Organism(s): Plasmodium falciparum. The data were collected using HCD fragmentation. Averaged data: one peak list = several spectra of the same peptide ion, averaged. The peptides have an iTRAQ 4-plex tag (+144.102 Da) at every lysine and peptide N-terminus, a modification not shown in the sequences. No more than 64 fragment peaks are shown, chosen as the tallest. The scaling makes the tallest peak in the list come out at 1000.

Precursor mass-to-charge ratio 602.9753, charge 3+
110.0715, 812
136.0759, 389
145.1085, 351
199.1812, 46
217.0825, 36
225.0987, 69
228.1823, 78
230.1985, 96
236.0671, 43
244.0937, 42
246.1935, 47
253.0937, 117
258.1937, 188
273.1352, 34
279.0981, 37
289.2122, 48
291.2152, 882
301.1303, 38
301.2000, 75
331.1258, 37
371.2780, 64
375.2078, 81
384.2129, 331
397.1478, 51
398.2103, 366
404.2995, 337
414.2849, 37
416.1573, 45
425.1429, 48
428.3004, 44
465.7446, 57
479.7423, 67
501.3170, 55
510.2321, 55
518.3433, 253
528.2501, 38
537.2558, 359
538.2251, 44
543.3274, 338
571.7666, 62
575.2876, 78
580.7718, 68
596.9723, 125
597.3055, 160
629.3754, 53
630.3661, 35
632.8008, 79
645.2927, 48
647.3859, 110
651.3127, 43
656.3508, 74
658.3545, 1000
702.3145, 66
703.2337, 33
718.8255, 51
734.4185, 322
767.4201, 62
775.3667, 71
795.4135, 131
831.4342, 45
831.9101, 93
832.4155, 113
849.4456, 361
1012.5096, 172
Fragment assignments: imm H at 110.0715, imm Y at 136.0759, whole tag at 145.1085, internal-SE at 217.0825, internal-DH-CO at 225.0987, a1 at 230.1985, internal-EN at 244.0937, internal-DH at 253.0937, b1 at 258.1937, internal-HY-CO at 273.1352, internal-YD at 279.0981, y1 at 291.2152, internal-HY at 301.1303, internal-SEN at 331.1258, b2 at 371.2780, b6^2+ at 398.2103, y2 at 404.2995, internal-DHY at 416.1573, internal-GDDH at 425.1429, b3 at 428.3004, b7^2+ at 479.7423, y3-NH3 at 501.3170, y3 at 518.3433, b8-H2O^2+ at 528.2501, b8^2+ at 537.2558, b4 at 543.3274, b9-H2O^2+ at 571.7666, y8^2+ at 575.2876, b9^2+ at 580.7718, prec-H2O^3+ at 596.9723, prec-NH3^3+ at 597.3055, y4-H2O at 629.3754, a5 at 630.3661, y9^2+ at 632.8008, b10^2+ at 645.2927, y4 at 647.3859, b5 at 658.3545, b11^2+ at 702.3145, y11^2+ at 718.8255, y5 at 734.4185, a6 at 767.4201, y12^2+ at 775.3667, b6 at 795.4135, y6-H2O at 831.4342, y6-NH3 at 832.4155, y6 at 849.4456, y7 at 1012.5096
ID: LIGDDHYDSENIK (confidence 0.99)
PTMs: only the fixed ones | Theoretical neutral mass: 1805.9039 Da | Explained intensity: 87% | Order taken from the database: none